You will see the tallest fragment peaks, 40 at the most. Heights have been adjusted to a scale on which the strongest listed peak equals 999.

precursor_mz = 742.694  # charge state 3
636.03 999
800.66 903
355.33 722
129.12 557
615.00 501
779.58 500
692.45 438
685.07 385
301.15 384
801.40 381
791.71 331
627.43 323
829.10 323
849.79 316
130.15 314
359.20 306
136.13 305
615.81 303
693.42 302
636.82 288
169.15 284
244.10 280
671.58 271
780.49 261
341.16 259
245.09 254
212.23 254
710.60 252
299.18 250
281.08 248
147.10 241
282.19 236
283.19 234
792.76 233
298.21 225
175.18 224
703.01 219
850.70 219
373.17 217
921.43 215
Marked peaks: y1 +R 175.18; y3 +SP 359.20; y6++ +PPR 355.33; y12++ 685.07; y15++ +SEL 849.79; b2 +GA 129.12; b4 +GD 301.15; b8++ 373.17; y3-H2O 341.16; y15-H3PO4++ 800.66; y12-H3PO4++ or y11++ 636.03; y13-H3PO4++ or y6-NH3 692.45
Peptide call: GAGDEVSELPAPARS[+79.9663]PPRSPR
Estimated confidence: 0.98
Formula: C90H149N30O34P; Theoretical neutral mass: 2225.0590 Da; Source protein: Voltage-dependent calcium channel beta subunit-associated regulatory protein (Cbarp, Q66L44); Location: 506-526; Protein's organism: Mus musculus; Observed mass: 2225.060 Da

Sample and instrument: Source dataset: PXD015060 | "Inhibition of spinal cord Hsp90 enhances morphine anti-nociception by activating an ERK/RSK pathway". Sampled organism(s): Mus musculus. The sample: material: spinal cord lysate; extract: SDS-PAGE gel slice, in-gel trypsin digest. The mass spectrometer was Orbitrap Fusion Lumos. Fragments were measured at unit resolution, so match them within 0.5 m/z.